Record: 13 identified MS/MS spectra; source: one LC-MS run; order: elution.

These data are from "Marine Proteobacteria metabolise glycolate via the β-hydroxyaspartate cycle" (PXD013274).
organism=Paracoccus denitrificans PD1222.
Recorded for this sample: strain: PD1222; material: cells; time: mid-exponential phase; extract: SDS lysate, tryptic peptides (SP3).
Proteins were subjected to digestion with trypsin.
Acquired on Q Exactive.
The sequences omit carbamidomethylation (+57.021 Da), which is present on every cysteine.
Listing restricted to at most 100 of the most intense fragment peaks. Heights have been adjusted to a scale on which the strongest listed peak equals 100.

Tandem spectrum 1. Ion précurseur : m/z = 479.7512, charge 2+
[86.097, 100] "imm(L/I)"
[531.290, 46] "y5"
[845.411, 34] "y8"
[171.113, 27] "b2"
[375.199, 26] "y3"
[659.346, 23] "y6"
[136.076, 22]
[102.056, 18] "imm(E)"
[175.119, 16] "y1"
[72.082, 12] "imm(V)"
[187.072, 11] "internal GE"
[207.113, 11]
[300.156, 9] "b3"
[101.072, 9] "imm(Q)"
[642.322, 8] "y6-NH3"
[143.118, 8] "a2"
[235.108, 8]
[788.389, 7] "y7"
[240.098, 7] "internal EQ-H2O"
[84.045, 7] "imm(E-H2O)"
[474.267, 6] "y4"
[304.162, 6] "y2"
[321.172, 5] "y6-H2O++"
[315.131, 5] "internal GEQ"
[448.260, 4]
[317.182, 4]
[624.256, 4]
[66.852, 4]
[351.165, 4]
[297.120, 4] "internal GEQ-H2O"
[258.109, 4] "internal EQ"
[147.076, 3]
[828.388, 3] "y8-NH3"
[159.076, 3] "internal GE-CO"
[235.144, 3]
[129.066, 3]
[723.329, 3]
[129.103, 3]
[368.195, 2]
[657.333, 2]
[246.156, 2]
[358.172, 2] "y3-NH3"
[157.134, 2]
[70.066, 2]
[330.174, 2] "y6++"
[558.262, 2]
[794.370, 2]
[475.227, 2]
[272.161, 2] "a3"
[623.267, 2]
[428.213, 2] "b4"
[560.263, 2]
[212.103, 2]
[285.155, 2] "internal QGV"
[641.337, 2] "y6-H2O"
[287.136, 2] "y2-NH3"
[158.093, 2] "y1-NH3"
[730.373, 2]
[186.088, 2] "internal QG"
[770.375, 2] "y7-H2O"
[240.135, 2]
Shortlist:
1. LGEQGVAER 99%
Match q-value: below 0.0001; Neutral mass: 957.488 Da

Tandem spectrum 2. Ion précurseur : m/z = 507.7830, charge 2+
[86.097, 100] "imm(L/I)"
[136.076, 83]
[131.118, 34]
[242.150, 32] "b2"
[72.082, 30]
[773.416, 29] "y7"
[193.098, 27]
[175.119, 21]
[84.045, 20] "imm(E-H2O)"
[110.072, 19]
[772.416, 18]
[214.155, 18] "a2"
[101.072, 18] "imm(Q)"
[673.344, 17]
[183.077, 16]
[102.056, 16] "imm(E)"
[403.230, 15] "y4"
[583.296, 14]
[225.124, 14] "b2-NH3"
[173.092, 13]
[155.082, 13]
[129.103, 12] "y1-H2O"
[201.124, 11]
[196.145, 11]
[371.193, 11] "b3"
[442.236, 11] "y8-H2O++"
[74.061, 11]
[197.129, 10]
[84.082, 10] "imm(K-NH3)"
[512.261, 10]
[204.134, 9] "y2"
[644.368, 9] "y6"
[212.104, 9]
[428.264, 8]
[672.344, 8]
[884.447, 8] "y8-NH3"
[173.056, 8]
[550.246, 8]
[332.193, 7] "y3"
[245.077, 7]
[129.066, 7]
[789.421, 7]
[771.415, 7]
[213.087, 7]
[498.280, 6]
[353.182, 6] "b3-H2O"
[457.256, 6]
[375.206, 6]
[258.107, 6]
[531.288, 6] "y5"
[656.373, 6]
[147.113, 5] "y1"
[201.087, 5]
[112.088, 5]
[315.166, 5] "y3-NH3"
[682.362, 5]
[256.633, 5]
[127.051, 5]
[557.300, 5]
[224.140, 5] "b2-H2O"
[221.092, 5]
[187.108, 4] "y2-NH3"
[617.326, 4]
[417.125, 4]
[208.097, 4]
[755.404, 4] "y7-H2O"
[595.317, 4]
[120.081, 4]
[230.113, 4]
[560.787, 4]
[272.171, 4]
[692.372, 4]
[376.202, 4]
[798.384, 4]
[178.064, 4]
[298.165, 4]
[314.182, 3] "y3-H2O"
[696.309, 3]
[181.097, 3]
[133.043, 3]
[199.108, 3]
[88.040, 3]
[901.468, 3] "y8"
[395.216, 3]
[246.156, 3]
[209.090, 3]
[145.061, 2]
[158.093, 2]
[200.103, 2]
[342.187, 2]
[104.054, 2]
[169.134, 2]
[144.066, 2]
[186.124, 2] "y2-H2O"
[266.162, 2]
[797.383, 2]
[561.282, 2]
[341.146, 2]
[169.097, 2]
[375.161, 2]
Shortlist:
1. LQELQAQGK 99%
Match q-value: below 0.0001; Neutral mass: 1013.551 Da
Further peaks fit a co-eluting peptide: EAGYGDEDVAHAER, 3+, precursor 506.89. Ions: y1 at 175.119 | b2 at 201.087 | b3 at 258.107 | y4 at 512.261 | y5 at 583.296 | y6 at 682.362

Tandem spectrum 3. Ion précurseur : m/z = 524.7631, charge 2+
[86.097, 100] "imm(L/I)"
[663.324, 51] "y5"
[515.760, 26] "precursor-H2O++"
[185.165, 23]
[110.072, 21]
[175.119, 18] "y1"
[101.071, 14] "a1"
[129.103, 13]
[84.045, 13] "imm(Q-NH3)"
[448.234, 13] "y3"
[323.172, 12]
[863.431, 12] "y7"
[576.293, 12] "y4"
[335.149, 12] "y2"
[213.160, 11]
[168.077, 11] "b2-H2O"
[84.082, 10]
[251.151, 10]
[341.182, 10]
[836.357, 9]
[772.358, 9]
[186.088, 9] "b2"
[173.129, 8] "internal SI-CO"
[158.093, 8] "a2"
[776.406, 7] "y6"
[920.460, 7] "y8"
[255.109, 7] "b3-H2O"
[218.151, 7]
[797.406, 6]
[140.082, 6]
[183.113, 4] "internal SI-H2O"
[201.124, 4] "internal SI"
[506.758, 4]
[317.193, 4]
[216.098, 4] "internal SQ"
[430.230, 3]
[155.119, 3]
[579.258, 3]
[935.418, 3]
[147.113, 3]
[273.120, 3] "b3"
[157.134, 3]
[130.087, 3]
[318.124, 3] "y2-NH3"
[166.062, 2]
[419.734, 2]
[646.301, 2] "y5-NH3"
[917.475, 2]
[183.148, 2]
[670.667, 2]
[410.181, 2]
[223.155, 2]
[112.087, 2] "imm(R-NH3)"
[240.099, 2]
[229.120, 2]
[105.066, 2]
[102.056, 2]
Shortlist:
1. QGSISQICR 99%
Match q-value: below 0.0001; Neutral mass: 1047.512 Da

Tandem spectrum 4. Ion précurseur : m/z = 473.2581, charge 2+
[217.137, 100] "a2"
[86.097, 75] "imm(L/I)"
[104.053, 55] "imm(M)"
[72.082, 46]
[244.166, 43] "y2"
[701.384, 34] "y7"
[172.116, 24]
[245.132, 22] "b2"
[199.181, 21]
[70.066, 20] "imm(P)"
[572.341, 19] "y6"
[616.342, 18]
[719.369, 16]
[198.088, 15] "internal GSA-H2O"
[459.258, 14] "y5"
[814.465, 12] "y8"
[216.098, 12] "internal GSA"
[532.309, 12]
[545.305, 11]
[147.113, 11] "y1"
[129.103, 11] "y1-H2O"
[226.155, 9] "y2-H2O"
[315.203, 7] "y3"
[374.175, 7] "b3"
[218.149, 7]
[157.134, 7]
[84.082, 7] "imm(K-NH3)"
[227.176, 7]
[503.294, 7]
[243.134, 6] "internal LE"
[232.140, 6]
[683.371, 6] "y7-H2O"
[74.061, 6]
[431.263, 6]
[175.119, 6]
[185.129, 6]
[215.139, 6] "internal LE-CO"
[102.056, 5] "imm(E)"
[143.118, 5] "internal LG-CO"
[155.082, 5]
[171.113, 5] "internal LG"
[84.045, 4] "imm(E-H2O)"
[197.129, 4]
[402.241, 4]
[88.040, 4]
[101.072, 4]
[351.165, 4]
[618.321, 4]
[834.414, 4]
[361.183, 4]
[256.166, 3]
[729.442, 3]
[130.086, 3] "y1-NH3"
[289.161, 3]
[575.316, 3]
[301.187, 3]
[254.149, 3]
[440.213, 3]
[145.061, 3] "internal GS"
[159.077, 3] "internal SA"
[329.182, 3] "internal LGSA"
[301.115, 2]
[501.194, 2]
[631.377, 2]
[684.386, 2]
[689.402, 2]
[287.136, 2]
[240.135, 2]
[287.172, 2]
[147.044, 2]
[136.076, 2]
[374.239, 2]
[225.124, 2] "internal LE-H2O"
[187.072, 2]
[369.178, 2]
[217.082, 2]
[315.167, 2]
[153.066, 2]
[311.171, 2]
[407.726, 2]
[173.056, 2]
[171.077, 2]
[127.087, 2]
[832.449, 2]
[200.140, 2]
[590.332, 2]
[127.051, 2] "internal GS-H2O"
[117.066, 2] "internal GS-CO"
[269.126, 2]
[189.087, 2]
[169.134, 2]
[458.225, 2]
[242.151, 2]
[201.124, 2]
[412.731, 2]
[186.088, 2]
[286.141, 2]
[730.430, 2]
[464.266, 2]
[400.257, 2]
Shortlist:
1. MLELGSAPK 99%
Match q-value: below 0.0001; Neutral mass: 944.502 Da
Further peaks fit a co-eluting peptide: LLTDTLGGR, 2+, precursor 473.27. Ions: y1 at 175.119 | b2 at 227.176 | y2 at 232.140 | y3 at 289.161 | y5 at 503.294 | y6 at 618.321 | y7 at 719.369 | y8 at 832.449

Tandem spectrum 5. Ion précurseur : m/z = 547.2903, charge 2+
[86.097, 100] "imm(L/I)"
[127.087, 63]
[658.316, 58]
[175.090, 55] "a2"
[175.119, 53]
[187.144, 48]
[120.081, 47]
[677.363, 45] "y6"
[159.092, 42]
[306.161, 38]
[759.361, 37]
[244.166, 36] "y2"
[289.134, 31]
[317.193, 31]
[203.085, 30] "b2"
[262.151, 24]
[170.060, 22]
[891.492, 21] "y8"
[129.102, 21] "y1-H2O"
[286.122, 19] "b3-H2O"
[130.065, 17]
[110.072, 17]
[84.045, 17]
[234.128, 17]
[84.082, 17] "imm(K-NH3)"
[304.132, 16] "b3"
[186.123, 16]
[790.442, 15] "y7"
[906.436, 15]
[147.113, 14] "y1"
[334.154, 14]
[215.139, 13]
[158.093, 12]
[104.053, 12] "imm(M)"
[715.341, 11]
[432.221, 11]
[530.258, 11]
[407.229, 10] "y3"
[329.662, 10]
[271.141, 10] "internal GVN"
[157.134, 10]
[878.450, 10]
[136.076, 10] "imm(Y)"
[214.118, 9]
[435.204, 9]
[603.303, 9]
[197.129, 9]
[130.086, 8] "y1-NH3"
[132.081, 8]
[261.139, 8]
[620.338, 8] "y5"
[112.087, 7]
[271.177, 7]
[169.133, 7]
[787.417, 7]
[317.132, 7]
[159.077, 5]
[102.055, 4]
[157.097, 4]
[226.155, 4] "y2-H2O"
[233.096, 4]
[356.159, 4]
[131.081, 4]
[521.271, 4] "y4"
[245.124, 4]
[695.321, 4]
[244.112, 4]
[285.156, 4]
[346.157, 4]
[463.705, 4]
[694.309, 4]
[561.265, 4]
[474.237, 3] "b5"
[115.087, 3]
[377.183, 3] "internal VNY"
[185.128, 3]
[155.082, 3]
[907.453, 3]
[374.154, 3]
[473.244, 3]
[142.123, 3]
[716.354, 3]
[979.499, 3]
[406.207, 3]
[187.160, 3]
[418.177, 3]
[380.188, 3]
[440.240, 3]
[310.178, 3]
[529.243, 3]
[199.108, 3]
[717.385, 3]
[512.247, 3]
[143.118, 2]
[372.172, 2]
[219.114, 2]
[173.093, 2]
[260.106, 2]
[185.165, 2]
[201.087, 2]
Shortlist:
1. AMTLGVNYPK 99%
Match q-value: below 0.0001; Neutral mass: 1092.566 Da

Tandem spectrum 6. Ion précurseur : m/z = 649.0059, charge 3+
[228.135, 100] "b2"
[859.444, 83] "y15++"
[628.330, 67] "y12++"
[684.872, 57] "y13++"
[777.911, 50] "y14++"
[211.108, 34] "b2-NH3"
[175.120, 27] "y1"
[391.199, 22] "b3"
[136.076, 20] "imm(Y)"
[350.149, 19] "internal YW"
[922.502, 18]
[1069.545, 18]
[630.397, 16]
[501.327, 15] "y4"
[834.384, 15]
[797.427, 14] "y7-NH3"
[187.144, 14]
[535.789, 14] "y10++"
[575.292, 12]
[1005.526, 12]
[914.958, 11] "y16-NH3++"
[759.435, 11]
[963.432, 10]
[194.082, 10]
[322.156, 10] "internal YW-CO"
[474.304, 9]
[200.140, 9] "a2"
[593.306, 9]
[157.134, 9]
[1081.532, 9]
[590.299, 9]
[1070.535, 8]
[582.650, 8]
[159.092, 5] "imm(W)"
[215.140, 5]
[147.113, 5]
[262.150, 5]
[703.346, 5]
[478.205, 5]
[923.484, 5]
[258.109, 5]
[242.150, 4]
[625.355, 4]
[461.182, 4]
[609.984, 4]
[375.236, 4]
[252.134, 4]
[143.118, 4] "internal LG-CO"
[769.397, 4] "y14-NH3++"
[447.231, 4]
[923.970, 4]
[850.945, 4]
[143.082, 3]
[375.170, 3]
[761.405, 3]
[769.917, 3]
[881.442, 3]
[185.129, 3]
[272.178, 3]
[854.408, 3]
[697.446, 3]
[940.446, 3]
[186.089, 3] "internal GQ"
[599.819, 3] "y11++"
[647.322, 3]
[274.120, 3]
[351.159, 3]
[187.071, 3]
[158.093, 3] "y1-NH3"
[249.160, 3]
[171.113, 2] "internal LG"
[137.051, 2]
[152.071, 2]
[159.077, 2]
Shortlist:
1. VQYWLGQGAQPTDRVAR 99%
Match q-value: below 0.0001; Neutral mass: 1943.996 Da
Further peaks fit a co-eluting peptide: VQM(ox)YEGVVISR, 2+, precursor 648.83. Ions: y2 at 262.150 | b3 at 375.170 | y3 at 375.236 | y4 at 474.304 | y6 at 630.397 | y7 at 759.435 | y8 at 922.502

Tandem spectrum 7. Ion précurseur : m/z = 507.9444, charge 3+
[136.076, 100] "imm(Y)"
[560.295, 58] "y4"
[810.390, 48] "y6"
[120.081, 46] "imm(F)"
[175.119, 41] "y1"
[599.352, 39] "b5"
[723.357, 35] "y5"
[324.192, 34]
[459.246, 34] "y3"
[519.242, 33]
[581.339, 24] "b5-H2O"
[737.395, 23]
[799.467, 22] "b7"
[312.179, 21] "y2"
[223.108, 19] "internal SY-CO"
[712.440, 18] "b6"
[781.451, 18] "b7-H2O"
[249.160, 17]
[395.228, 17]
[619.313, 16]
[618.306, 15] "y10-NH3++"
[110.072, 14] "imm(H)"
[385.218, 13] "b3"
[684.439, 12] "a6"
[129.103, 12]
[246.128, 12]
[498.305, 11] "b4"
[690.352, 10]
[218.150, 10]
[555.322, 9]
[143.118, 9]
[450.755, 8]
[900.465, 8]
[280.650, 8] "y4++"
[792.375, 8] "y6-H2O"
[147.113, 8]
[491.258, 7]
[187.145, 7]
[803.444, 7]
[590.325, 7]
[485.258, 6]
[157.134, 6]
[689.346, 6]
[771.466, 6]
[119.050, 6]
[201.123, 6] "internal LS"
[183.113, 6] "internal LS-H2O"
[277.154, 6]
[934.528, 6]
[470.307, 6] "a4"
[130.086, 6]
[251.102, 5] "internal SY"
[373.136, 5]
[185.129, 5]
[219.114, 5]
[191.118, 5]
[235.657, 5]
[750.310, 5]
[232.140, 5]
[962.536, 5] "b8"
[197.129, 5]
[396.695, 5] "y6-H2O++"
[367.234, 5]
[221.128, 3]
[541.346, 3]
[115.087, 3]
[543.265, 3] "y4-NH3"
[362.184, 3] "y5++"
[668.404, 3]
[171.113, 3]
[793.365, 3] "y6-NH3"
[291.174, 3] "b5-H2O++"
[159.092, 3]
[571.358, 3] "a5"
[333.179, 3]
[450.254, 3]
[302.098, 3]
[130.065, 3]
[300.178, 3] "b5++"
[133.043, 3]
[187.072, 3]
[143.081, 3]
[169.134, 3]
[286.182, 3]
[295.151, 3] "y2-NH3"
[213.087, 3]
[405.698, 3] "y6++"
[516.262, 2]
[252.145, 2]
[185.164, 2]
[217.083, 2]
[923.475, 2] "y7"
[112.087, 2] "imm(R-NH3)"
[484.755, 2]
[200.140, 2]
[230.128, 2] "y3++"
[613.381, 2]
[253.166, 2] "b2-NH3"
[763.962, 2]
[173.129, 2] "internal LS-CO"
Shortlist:
1. IRDITLSYTFHR 99%
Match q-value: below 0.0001; Neutral mass: 1520.811 Da

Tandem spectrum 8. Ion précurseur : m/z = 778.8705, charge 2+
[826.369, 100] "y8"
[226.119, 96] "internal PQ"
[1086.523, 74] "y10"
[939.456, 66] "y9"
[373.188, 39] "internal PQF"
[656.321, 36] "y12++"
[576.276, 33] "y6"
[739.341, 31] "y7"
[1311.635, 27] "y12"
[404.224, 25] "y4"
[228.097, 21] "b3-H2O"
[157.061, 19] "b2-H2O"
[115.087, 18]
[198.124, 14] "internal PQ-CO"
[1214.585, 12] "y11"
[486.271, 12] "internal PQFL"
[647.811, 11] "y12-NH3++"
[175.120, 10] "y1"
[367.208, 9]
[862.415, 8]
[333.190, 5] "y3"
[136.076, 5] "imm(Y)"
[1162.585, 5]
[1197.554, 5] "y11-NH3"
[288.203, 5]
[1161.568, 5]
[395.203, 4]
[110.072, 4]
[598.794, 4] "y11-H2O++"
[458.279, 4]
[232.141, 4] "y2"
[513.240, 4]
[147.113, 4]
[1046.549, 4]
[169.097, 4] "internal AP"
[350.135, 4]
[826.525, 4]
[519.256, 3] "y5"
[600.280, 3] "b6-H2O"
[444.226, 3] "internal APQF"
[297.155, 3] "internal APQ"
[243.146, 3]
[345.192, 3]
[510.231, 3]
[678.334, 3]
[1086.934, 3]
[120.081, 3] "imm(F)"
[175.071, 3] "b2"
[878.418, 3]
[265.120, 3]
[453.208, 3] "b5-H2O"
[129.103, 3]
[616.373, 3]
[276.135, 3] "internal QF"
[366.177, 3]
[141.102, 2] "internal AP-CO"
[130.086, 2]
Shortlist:
1. SSAPQFLSYGDATGR 99%
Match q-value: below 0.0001; Neutral mass: 1555.726 Da

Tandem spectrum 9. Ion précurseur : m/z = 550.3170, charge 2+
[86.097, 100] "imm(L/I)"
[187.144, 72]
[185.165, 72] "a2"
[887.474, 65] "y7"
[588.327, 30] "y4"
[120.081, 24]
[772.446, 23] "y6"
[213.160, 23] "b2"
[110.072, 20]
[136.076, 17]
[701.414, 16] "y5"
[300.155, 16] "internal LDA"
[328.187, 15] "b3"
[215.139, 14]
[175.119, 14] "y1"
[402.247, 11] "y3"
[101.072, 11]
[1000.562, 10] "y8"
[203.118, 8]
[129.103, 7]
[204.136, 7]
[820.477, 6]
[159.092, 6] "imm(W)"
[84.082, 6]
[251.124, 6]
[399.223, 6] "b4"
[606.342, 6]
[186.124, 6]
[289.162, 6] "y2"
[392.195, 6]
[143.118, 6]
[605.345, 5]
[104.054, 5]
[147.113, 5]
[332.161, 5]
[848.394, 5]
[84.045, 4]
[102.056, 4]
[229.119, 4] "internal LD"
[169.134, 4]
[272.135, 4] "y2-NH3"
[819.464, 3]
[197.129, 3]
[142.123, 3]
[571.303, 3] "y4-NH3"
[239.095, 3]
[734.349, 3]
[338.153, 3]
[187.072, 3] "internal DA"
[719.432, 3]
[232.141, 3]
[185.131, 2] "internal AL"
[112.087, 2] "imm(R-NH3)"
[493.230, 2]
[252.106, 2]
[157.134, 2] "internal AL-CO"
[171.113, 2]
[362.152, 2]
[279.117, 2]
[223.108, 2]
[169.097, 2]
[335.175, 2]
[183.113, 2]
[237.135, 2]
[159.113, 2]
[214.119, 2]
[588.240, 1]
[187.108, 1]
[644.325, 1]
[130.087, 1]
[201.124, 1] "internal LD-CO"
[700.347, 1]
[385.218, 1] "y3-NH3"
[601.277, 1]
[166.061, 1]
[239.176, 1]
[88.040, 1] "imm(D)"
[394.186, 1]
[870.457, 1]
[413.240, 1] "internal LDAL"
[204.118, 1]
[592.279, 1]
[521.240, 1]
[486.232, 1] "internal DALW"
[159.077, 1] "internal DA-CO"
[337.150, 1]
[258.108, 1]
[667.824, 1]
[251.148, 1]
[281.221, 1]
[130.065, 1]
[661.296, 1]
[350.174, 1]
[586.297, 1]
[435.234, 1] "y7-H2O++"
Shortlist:
1. VLDALWLNR 99%
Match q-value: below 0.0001; Neutral mass: 1098.619 Da

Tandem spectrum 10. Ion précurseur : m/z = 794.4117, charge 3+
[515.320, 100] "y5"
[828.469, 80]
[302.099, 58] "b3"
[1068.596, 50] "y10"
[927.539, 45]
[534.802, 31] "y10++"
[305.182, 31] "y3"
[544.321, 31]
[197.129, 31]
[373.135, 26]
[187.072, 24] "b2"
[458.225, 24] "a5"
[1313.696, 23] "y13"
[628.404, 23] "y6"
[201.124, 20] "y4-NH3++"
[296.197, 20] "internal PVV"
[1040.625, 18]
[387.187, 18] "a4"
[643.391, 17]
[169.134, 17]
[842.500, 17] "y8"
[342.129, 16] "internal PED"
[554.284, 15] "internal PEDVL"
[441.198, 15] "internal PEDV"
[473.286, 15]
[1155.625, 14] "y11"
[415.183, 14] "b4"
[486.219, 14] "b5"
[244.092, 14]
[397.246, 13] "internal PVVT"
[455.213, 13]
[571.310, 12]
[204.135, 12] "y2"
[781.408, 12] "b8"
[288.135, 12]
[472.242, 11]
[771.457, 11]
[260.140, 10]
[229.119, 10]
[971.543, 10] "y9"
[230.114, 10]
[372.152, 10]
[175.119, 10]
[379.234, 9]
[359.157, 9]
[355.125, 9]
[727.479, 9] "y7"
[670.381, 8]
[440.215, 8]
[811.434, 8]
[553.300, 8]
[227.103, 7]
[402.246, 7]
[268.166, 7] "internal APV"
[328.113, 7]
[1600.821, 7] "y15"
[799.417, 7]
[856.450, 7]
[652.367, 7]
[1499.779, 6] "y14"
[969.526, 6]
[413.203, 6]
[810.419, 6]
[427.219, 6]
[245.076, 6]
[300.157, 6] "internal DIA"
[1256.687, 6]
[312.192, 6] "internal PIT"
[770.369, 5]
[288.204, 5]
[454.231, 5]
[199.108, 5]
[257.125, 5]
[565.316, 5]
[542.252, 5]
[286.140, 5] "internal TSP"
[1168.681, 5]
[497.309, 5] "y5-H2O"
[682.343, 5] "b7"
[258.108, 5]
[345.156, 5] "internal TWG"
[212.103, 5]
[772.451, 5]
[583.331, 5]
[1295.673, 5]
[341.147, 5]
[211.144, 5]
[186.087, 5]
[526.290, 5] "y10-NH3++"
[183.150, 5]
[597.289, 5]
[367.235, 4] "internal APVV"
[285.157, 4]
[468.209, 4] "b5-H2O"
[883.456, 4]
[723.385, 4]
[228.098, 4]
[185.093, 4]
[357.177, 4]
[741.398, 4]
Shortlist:
1. GEDIAPVVTWGTSPEDVLPITGK 99%
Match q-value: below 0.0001; Neutral mass: 2380.213 Da
Further peaks fit a co-eluting peptide: QTEIVVEGIDQQLVGQVAANIR, 3+, precursor 794.10. Ions: y1 at 175.119 | b2 at 230.114 | y2 at 288.204 | b3 at 359.157 | y3 at 402.246 | b4 at 472.242 | y4 at 473.286 | y5 at 544.321 | b5 at 571.310 | y6 at 643.391 | b6 at 670.381 | b7 at 799.417 | y8 at 828.469 | y9 at 927.539 | b9 at 969.526 | y10 at 1040.625 | y11 at 1168.681

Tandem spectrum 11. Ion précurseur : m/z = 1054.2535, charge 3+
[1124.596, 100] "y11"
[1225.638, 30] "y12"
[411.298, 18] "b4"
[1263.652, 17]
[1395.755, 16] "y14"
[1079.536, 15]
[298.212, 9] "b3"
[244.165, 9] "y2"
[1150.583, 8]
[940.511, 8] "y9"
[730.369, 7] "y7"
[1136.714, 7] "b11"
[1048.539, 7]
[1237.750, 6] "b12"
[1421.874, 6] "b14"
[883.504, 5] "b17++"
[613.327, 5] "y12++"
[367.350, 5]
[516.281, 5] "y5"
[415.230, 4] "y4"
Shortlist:
1. ALLLLQDKGAITLAENTGLTPSPLDVTGNPK 90%
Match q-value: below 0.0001; Neutral mass: 3159.739 Da

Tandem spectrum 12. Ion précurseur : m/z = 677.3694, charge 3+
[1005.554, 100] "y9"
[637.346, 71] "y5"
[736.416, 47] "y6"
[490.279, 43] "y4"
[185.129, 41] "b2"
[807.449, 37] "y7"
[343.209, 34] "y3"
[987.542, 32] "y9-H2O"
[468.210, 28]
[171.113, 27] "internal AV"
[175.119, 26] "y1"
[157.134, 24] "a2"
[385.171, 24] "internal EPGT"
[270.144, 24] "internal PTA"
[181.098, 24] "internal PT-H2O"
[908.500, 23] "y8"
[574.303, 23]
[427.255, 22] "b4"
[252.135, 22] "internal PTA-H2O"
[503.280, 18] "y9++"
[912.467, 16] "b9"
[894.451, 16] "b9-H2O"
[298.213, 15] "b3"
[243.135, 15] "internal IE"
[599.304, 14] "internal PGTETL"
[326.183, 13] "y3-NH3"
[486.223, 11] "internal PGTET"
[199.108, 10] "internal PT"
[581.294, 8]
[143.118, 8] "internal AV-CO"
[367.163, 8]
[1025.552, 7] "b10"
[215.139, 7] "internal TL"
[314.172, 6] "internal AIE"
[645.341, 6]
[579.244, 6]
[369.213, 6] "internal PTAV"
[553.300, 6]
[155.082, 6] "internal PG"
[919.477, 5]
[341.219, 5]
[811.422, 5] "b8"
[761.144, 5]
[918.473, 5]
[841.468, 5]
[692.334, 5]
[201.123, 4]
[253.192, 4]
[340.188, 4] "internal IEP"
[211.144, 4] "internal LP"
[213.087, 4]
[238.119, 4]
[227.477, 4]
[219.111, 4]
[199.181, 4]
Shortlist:
1. IAIEPGTETLPTAVFFPAR 99%
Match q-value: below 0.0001; Neutral mass: 2029.086 Da

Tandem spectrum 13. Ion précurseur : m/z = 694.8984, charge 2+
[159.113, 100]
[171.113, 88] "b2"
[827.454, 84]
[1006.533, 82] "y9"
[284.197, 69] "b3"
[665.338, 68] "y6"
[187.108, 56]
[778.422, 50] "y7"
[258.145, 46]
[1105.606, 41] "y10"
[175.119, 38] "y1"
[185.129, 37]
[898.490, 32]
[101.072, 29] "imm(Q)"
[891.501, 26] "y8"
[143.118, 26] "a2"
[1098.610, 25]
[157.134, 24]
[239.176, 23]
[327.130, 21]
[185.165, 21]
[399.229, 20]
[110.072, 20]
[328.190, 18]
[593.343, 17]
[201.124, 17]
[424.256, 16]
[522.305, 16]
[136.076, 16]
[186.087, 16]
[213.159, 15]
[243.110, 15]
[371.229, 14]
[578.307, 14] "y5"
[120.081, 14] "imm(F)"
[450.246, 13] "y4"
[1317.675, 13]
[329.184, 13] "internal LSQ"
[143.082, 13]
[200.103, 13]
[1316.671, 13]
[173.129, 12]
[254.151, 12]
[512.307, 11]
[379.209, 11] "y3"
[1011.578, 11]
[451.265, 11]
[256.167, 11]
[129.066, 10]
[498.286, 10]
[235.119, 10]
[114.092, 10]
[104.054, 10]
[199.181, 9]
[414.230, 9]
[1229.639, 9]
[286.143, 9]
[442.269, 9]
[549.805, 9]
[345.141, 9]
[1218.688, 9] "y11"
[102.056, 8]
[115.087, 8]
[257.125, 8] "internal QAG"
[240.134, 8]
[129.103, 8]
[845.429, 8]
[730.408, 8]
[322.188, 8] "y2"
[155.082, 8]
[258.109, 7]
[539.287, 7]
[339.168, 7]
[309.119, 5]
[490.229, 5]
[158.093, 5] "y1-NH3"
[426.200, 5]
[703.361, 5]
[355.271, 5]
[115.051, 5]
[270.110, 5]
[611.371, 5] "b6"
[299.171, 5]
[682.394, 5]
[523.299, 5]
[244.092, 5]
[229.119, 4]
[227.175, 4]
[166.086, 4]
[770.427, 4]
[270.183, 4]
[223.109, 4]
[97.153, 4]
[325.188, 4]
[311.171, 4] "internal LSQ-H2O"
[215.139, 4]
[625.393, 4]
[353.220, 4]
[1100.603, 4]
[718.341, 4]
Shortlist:
1. VALVDLLSQAGFR 99%
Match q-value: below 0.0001; Neutral mass: 1387.782 Da
Further peaks fit a co-eluting peptide: SVALAAQQVLLGDATVVAAGGQESMSLAPHAAYIR, 5+, precursor 693.97. Ions: b2 at 187.108 | b3 at 258.145 | b4 at 371.229 | b5 at 442.269 | y3 at 451.265 | y4 at 522.305 | y5 at 593.343 | y7 at 827.454 | y8 at 898.490 | y9 at 1011.578 | y10 at 1098.610 | y12 at 1316.671